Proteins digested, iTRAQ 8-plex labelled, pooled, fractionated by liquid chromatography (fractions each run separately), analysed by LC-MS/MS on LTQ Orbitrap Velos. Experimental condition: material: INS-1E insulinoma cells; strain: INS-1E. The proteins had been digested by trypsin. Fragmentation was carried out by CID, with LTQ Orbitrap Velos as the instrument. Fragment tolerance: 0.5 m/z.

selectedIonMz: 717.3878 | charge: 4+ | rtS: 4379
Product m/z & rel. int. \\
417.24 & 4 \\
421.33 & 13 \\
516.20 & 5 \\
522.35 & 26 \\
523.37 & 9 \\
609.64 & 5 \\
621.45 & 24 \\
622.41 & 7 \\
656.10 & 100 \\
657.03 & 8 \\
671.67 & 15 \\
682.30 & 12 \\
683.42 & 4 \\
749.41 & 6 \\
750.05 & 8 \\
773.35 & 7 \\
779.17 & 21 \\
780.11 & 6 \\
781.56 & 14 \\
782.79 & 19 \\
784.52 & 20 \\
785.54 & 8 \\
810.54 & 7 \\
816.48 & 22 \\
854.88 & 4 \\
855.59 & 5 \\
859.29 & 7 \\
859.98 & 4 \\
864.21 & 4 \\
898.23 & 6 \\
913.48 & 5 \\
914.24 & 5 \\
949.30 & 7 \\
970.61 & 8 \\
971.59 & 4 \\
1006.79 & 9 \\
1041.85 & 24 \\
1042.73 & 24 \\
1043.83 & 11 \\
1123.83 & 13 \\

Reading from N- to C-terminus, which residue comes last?
The residue is arginine (R).

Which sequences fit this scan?
[iTRAQ8plex]-YVDVPK[iTRAQ8plex]PGM[Oxidation]DVADAYVTFVR (99%)

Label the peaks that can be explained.
y3 at 421.33; y4 at 522.35; y5 at 621.45; y6 at 784.52; y7 at 855.59; y8 at 970.61; y14++ at 779.17; b3 at 682.30; b4 at 781.56; b6++ at 656.10; b10++ at 864.21; b11++ at 913.48; b12++ at 949.30; b13++ at 1006.79; b15++ at 1123.83; y4 13C at 523.37; y5 13C at 622.41; b3 13C at 683.42; y6 13C at 785.54; y8 13C at 971.59

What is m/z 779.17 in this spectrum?
Assignment for m/z 779.17: y14++, i.e. the last 14 residues (PGMDVADAYVTFVR), charge 2+.

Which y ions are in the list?
y3, y4, y5, y6, y7, y8 and y14.

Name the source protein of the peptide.
Calcium-dependent secretion activator 1 (Cadps, Q62717, Rattus norvegicus), residues 1155 to 1174.

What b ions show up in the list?
b3, b4, b6, b10, b11, b12, b13 and b15.